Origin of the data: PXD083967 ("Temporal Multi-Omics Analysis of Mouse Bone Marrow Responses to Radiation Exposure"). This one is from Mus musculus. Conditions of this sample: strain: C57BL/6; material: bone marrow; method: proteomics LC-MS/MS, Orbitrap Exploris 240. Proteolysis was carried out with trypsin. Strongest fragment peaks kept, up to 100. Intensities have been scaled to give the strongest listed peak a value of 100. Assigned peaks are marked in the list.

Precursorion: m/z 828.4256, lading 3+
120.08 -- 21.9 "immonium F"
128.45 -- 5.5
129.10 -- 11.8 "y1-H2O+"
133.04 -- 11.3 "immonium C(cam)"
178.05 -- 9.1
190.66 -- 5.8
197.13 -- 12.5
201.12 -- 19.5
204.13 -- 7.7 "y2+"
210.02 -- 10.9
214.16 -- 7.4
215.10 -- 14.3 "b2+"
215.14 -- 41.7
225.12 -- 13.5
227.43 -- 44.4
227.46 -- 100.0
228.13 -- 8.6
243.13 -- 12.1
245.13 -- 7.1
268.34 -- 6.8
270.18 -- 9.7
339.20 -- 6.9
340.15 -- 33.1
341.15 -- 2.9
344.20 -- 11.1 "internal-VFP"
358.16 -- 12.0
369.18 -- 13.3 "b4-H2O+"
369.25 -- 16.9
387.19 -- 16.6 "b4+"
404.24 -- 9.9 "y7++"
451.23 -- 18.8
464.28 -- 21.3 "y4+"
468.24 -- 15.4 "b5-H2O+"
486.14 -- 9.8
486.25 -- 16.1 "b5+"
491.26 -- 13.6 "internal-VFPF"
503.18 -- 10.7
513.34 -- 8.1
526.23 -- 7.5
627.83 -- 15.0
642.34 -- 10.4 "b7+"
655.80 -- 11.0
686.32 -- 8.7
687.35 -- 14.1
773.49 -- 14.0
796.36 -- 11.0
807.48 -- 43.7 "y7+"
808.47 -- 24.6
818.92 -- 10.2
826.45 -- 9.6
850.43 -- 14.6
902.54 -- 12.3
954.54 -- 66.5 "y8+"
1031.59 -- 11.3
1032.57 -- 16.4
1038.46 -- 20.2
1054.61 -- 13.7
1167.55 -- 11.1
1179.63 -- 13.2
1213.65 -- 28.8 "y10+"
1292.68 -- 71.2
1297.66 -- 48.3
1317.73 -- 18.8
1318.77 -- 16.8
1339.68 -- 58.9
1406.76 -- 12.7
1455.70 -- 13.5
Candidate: VDATVVGGNSAGELC(cam)VFPFVFLGK
How sure: probable
Next best: none in contention
PTMs: carbamidomethylation on C15
Formula: C114H175N27O33S
Calculated mass: 2482.2566 Da
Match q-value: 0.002
Protein: Matrix metalloproteinase-9 (Mmp9, P41245)
Location: 333-356
Order not shown by the fragments: V1-D2, A3-T4, V6-G7, G8-L14, C15-V16, P18-V20, F21-L22, G23-K24